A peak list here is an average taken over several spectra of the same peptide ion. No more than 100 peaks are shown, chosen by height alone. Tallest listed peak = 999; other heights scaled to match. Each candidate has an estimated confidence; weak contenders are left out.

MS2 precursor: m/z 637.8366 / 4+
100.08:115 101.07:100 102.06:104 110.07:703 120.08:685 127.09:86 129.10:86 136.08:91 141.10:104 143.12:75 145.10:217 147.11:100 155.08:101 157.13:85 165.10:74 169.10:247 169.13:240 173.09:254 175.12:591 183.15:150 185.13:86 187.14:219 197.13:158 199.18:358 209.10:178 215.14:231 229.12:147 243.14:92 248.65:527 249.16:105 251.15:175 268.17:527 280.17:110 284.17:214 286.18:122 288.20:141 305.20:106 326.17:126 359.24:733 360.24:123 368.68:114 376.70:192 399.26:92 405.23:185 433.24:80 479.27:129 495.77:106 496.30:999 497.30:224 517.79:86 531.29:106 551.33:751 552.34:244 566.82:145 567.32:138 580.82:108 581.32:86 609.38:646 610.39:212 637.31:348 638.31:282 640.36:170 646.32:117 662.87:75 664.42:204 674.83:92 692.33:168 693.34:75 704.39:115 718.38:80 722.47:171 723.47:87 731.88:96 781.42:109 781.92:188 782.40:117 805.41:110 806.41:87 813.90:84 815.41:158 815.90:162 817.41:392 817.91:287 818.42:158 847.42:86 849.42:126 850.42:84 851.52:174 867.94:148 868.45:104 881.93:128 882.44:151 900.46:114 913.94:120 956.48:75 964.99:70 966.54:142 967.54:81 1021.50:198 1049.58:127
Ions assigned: 496.30 = y4 | 359.24 = y3 | 110.07 = imm H | 120.08 = imm F | 609.38 = y5 | 175.12 = y1 | 248.65 = y4^2+ | 268.17 = b3-H2O | 173.09 = b2 | 169.10 = internal PA | 215.14 = internal TL | 497.30 = y4 M+1 | 187.14 = internal TL-CO | 145.10 = a2 | 610.39 = y5 M+1 | 209.10 = internal HA | 251.15 = internal LH | 851.52 = y7 | 722.47 = y6 | 197.13 = internal TL-H2O | 966.54 = y8 | 288.20 = y2 | 479.27 = y4-NH3 | 1049.58 = y9-CH4SO | 360.24 = y3 M+1 | 286.18 = b3 | 305.20 = y5^2+ | 249.16 = y4^2+ M+1 | 102.06 = imm E | 141.10 = internal PA-CO | 155.08 = b2-H2O | 101.07 = imm Q | 243.14 = internal EI | 399.26 = b4 | 723.47 = y6 M+1 | 185.13 = internal AL | 157.13 = internal AL-CO | 967.54 = y8 M+1
Proposed peptide: ATLLIETLPAVFQM[Oxidation]DEILHALR plus a potassium ion in place of a proton (+37.956 Da), site not determined
Assignment confidence: 99%
From protein: Malate synthase A (aceB, P08997)
Protein's organism: Escherichia coli

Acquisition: The sample under study is from Escherichia coli. Fragmentation | HCD.